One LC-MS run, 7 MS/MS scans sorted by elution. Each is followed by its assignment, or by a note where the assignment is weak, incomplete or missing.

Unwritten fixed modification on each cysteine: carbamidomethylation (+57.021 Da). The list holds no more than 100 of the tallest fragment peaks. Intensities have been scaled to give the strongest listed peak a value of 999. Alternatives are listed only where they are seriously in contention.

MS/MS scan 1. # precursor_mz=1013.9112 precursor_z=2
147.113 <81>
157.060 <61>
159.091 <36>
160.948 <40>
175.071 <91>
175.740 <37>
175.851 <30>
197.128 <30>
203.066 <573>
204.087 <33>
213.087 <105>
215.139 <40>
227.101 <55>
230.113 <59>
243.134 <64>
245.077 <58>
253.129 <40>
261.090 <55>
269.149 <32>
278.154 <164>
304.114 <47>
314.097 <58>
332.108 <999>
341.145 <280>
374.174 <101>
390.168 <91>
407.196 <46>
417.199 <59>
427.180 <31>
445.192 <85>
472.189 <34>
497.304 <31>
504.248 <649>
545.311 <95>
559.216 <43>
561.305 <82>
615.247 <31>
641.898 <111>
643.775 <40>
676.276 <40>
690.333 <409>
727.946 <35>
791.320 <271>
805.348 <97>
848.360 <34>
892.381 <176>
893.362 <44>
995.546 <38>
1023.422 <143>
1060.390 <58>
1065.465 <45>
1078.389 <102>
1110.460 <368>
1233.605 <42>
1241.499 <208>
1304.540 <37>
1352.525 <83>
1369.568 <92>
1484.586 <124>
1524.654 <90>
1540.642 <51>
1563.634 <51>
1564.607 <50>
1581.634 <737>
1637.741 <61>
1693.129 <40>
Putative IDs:
* SDELPDQMSMSDWPEMK as its M+1 isotope, 90%
Chemical formula: C84H128N20O32S3
Fragment matches:
mz,ion
147.113,y1
278.154,y2
407.196,y3
504.248,y4
690.333,y5
805.348,y6
892.381,y7
1023.422,y8
1110.460,y9
1241.499,y10
1369.568,y11
1484.586,y12
1581.634,y13
791.320,y13^2+
203.066,b2
332.108,b3
445.192,b4
390.168,y3-NH3
1352.525,y11-NH3
676.276,y11-H2O^2+
1563.634,y13-H2O
1564.607,y13-NH3
314.097,b3-H2O
427.180,b4-H2O
175.071,a2
304.114,a3
417.199,a4
213.087,PD internal
215.139,EL-CO internal
227.101,PE internal
243.134,EL internal
245.077,DE internal
261.090,EM internal
341.145,PDQ internal
559.216,PDQMS internal
159.091,imm. W

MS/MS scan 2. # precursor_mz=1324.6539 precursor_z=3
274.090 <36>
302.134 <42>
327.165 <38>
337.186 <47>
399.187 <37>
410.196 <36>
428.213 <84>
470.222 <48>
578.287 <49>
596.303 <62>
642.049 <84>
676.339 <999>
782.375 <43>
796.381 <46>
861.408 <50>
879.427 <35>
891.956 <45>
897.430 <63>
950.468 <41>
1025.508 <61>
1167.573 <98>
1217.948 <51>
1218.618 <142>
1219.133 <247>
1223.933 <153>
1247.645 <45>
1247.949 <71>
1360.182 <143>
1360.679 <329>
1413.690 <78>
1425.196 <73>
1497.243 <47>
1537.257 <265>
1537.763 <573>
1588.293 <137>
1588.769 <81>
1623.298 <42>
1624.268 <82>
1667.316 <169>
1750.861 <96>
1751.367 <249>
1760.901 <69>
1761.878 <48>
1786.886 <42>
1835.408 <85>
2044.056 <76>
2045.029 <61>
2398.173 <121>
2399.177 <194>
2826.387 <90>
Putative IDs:
* TEAPAPASATPQEPWPGPTTLSPTSRPPWAVDPGFAER as its M+2 isotope, 45%
* TEAPAPASATPQ[Deamidated]EPWPGPTTLSPTSRPPWAVDPGFAER as its M+1 isotope, 45%
Fragment matches (first sequence):
mz,ion
676.339,y6
891.956,y16^2+
1218.618,y23^2+
1360.182,y25^2+
1537.257,y28^2+
1623.298,y30^2+
1750.861,y33^2+
302.134,b3
399.187,b4
470.222,b5
796.381,b9
897.430,b10
879.427,b10-H2O
327.165,TPQ internal
337.186,APAP internal
428.213,PASAT internal
1360.679,y25^2+ iso1
1537.763,y28^2+ iso1
1751.367,y33^2+ iso1

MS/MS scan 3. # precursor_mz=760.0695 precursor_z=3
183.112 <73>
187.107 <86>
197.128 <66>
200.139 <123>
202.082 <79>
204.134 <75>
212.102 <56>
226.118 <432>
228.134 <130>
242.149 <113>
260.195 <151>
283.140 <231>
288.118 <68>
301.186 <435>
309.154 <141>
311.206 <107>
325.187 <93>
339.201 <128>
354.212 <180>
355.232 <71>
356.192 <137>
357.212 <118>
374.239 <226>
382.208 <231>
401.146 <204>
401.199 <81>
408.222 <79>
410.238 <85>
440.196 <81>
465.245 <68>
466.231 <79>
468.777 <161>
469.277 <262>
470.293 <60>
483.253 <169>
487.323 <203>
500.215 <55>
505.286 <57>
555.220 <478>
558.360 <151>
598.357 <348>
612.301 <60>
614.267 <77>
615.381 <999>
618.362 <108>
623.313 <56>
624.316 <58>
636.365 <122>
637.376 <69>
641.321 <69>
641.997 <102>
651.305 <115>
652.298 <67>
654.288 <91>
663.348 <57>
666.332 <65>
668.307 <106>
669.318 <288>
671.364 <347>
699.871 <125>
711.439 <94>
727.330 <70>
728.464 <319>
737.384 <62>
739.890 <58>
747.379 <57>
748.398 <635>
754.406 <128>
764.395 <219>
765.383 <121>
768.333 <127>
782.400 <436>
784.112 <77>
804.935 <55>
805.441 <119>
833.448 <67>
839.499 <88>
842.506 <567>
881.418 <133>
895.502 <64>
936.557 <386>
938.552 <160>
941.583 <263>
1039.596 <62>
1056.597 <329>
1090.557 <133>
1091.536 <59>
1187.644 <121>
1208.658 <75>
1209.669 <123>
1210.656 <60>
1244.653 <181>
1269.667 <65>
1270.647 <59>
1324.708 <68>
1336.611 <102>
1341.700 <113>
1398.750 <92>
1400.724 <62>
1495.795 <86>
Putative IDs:
* GPQVTGELPGPGMDVNLGALNLK as its M+1 isotope, 99%
Chemical formula: C99H165N27O32S
Fragment matches:
mz,ion
260.195,y2
374.239,y3
487.323,y4
558.360,y5
615.381,y6
728.464,y7
842.506,y8
941.583,y9
1056.597,y10
1187.644,y11
1244.653,y12
1341.700,y13
671.364,y13^2+
1398.750,y14
699.871,y14^2+
1495.795,y15
748.398,y15^2+
804.935,y16^2+
283.140,b3
382.208,b4
483.253,b5
669.318,b7
782.400,b8
1090.557,b12
1336.611,b14
357.212,y3-NH3
470.293,y4-NH3
598.357,y6-NH3
711.439,y7-NH3
1324.708,y13-NH3
739.890,y15-NH3^2+
465.245,b5-H2O
466.231,b5-NH3
651.305,b7-H2O
652.298,b7-NH3
764.395,b8-H2O
765.383,b8-NH3
354.212,a4
641.321,a7
754.406,a8
200.139,QV-CO internal
212.102,GPG internal
226.118,PQ internal
228.134,QV internal
242.149,LGA internal
288.118,TGE internal
309.154,PGPG internal
325.187,PQV internal
355.232,LGAL internal
356.192,NLGA internal
401.146,PGMD internal
401.199,TGEL internal
440.196,PGPGM internal
500.215,PGMDV internal
555.220,PGPGMD internal
612.301,PQVTGE internal
805.441,y16^2+ iso1

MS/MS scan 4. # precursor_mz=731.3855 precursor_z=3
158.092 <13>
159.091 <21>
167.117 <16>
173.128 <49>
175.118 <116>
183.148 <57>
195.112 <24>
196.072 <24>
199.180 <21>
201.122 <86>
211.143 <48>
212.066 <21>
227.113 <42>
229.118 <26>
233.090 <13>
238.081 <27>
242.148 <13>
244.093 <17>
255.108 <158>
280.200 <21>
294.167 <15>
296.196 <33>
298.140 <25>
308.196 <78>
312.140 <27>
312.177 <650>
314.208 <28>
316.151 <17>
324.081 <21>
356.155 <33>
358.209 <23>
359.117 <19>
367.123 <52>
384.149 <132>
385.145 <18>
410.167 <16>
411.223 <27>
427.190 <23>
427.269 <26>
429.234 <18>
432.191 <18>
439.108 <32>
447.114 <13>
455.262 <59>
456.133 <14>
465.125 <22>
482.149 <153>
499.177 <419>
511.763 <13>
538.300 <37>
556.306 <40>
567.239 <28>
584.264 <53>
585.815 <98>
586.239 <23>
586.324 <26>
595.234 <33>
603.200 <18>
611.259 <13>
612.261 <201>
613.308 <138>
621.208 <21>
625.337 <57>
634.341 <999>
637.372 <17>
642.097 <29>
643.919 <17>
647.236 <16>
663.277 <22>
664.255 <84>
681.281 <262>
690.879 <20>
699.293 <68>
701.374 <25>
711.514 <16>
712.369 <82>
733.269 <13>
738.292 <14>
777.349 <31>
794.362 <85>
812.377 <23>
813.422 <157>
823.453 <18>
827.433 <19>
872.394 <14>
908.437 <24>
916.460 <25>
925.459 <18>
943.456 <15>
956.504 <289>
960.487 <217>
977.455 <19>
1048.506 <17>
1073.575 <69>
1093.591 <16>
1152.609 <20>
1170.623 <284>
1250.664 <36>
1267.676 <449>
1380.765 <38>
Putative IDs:
* [Delta:H(2)C(2)]-NNEDISIIPPLFTVSVDHR, 85%
Fragment matches:
mz,ion
175.118,y1
312.177,y2
613.308,y5
712.369,y6
813.422,y7
960.487,y8
1073.575,y9
1170.623,y10
585.815,y10^2+
1267.676,y11
634.341,y11^2+
1380.765,y12
690.879,y12^2+
255.108,b2
384.149,b3
499.177,b4
612.261,b5
699.293,b6
812.377,b7
925.459,b8
158.092,y1-NH3
294.167,y2-H2O
943.456,y8-NH3
1152.609,y10-H2O
625.337,y11-H2O^2+
238.081,b2-NH3
367.123,b3-NH3
482.149,b4-NH3
595.234,b5-NH3
681.281,b6-H2O
794.362,b7-H2O
908.437,b8-NH3
227.113,a2
356.155,a3
584.264,a5
167.117,PP-CO internal
173.128,IS-CO internal
183.148,IP-CO internal
195.112,PP internal
201.122,IS internal
211.143,IP internal
229.118,DI internal
244.093,NE internal
296.196,ISI-H2O internal
298.140,DIS-H2O internal
308.196,IPP internal
314.208,ISI internal
316.151,DIS internal
358.209,PLF internal
359.117,NED internal
429.234,DISI internal
455.262,PPLF internal

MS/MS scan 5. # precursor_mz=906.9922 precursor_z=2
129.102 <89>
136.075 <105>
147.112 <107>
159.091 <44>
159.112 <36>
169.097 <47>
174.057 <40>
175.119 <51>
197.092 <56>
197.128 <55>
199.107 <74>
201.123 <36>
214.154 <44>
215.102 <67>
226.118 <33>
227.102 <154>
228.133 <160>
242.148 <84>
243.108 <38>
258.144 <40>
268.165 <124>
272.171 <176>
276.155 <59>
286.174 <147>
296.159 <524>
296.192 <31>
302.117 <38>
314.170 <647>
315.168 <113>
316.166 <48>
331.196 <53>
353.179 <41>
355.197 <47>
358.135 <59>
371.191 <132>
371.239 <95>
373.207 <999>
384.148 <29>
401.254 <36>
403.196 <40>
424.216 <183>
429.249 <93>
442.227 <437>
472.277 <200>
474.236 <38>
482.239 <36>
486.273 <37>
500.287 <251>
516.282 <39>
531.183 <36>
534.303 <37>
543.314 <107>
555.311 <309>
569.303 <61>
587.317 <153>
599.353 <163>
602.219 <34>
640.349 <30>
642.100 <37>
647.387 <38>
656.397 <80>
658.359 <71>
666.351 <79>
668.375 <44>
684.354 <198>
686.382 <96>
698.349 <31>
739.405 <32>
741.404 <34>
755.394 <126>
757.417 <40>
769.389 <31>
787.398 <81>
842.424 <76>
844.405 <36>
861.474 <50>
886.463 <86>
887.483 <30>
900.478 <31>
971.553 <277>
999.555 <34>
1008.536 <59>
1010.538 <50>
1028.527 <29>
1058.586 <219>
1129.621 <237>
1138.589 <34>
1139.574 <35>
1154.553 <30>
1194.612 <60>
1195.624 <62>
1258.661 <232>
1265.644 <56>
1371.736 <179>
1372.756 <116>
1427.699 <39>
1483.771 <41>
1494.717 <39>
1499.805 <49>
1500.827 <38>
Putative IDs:
* [Formyl]-VSVQLEASPAFLAVPEK, 90%
Chemical formula: C83H133N19O26
Fragment matches:
mz,ion
147.112,y1
276.155,y2
373.207,y3
472.277,y4
543.314,y5
656.397,y6
971.553,y9
1058.586,y10
1129.621,y11
1258.661,y12
1371.736,y13
686.382,y13^2+
1499.805,y14
215.102,b2
314.170,b3
442.227,b4
555.311,b5
684.354,b6
755.394,b7
842.424,b8
129.102,y1-H2O
258.144,y2-H2O
355.197,y3-H2O
741.404,y14-H2O^2+
197.092,b2-H2O
296.159,b3-H2O
424.216,b4-H2O
666.351,b6-H2O
1139.574,b11-H2O
286.174,a3
169.097,PA internal
197.128,VP internal
199.107,PE-CO internal
214.154,QL-CO internal
227.102,PE internal
228.133,VQ internal
242.148,QL internal
268.165,AVP internal
316.166,PAF internal
353.179,QLE-H2O internal
371.191,QLE internal
403.196,SPAF internal
429.249,PAFL internal
500.287,PAFLA internal
599.353,PAFLAV internal

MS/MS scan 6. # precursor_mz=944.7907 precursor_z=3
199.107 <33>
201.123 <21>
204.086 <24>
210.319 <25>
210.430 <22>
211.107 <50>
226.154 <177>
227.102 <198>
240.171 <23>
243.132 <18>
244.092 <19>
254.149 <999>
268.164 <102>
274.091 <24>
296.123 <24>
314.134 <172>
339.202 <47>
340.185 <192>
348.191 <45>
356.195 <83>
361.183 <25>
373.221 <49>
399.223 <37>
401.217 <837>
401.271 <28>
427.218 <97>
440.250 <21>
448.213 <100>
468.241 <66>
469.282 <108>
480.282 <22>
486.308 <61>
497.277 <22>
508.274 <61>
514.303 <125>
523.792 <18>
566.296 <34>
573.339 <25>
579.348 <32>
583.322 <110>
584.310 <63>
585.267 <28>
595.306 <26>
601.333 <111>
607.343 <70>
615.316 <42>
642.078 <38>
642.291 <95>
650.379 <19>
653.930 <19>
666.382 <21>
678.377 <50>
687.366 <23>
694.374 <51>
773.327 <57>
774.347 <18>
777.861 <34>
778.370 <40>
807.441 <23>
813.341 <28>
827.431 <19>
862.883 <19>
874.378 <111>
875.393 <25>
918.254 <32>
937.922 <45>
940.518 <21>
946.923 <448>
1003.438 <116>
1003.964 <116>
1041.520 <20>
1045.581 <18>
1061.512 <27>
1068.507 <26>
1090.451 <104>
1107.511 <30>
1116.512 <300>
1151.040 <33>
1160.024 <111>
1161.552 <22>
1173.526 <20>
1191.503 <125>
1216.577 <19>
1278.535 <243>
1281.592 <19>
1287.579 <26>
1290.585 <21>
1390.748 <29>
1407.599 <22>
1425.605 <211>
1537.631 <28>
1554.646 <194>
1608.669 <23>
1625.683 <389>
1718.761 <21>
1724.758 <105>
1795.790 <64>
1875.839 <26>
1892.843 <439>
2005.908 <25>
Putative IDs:
* [Delta:H(2)C(2)]-LNFLSPELPAVAEFSTSETMGHSADR, 85%
Fragment matches:
mz,ion
361.183,y3
448.213,y4
585.267,y5
642.291,y6
773.327,y7
874.378,y8
1003.438,y9
1090.451,y10
1191.503,y11
1278.535,y12
1425.605,y13
1554.646,y14
1625.683,y15
813.341,y15^2+
1724.758,y16
862.883,y16^2+
1795.790,y17
1892.843,y18
946.923,y18^2+
2005.908,y19
1116.512,y21^2+
1160.024,y22^2+
1216.577,y23^2+
254.149,b2
401.217,b3
514.303,b4
601.333,b5
827.431,b7
940.518,b8
1407.599,y13-H2O
1537.631,y14-NH3
1608.669,y15-NH3
1875.839,y18-NH3
937.922,y18-H2O^2+
1107.511,y21-H2O^2+
1151.040,y22-H2O^2+
1281.592,y24-NH3^2+
497.277,b4-NH3
583.322,b5-H2O
584.310,b5-NH3
1390.748,b13-NH3
226.154,a2
373.221,a3
486.308,a4
573.339,a5
199.107,PE-CO internal
201.123,LS internal
227.102,PE internal
243.132,EL internal
268.164,PAV internal
296.123,SPE-H2O internal
314.134,SPE internal
339.202,PAVA internal
340.185,PEL internal
348.191,FLS internal
427.218,LSPE internal
468.241,PAVAE internal
508.274,PELPA internal
607.343,PELPAV internal
615.316,PAVAEF internal

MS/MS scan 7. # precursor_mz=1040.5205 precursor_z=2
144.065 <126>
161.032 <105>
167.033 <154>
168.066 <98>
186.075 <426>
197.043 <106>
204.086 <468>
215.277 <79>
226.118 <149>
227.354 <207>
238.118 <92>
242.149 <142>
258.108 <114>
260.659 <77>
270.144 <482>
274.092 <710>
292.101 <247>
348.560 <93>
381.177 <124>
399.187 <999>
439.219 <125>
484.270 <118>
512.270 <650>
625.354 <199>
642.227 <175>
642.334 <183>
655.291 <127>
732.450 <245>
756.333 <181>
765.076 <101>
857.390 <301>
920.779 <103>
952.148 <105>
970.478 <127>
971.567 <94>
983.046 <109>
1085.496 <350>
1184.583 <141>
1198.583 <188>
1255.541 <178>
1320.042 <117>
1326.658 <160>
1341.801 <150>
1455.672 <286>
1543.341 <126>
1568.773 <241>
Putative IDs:
* [Formyl]-IQEIIEQLDITTSEYEK, 85%
Chemical formula: C91H146N20O35
Fragment matches:
mz,ion
439.219,y3
655.291,y5
756.333,y6
857.390,y7
970.478,y8
1085.496,y9
1198.583,y10
1326.658,y11
1455.672,y12
1568.773,y13
270.144,b2
399.187,b3
512.270,b4
625.354,b5
381.177,b3-H2O
242.149,a2
258.108,QE internal

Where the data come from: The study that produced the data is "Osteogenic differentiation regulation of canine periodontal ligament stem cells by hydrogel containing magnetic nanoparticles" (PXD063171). Taxonomy: Canis lupus lupus. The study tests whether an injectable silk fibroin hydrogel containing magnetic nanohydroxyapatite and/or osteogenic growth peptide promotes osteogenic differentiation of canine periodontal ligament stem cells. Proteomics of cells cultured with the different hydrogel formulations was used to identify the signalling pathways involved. Experimental condition: material: periodontal ligament stem cells. The proteins were cleaved with trypsin. Instrument = Q Exactive.